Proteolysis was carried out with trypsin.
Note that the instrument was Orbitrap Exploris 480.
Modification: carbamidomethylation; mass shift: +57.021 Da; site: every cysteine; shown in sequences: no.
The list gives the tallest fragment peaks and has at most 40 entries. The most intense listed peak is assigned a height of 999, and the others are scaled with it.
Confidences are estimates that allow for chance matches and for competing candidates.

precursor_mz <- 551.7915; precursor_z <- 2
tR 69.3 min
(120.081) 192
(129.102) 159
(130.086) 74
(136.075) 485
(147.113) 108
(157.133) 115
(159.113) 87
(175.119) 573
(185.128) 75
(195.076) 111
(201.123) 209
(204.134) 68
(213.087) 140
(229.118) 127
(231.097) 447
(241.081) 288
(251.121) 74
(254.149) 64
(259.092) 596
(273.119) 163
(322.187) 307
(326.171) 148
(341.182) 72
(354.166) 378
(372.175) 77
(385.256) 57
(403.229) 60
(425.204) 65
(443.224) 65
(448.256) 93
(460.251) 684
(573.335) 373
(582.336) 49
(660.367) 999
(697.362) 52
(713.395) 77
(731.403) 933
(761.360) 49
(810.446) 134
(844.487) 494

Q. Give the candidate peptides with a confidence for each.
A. EELASLGLDR - high, 99%

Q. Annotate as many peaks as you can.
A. 157.133: internal-LA-CO, 175.119: y1, 185.128: internal-LA, 201.123: internal-SL, 229.118: internal-LD, 231.097: a2, 241.081: b2-H2O, 259.092: b2, 273.119: y2-NH3, 354.166: b3-H2O, 372.175: b3, 403.229: y3, 425.204: b4-H2O, 443.224: y4-NH3, 460.251: y4, 573.335: y5, 660.367: y6, 713.395: y7-H2O, 731.403: y7, 844.487: y8

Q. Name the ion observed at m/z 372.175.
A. The identity of the m/z 372.175 peak is b3: the first 3 residues (EEL), charge 1+.

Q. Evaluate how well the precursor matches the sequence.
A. The mass error is +1.7 ppm, as the calculated m/z is 551.7906.

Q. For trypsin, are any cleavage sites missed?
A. There are none.